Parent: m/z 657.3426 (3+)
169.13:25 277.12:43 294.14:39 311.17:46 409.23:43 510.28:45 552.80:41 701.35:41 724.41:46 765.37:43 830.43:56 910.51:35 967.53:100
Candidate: NPVLQQDAHGSVTITPHR
Estimated confidence: probable
PTMs: none; Error: -3.5 ppm; Intensity explained: 89%; Bonds covered: 7 of 17; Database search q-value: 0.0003; Protein's organism: Bos taurus; Residues whose order the peaks leave open: N1-V3, L4-A8, S11-V12, T13-I14, P16-R18
Peak annotations:
294.14: b3-NH3
311.17: b3
409.23: y3
510.28: y4
552.80: y10++
701.35: y13-NH3++
724.41: y6
765.37: y14-NH3++
830.43: y15++
910.51: y8
967.53: y9

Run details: This one is from Bos taurus. Conditions of this sample: strain: TBL20 (BL20 infected with Theileria annulata Hissar); material: extracellular vesicles from culture supernatant; treatment: Theileria annulata infection; time: 12 hours conditioning; medium: RPMI with 20% EV-depleted fetal calf serum; extract: ultracentrifugation EV pellet, tryptic digest. Digestion of the proteins employed trypsin. The mass spectrometer was Q Exactive.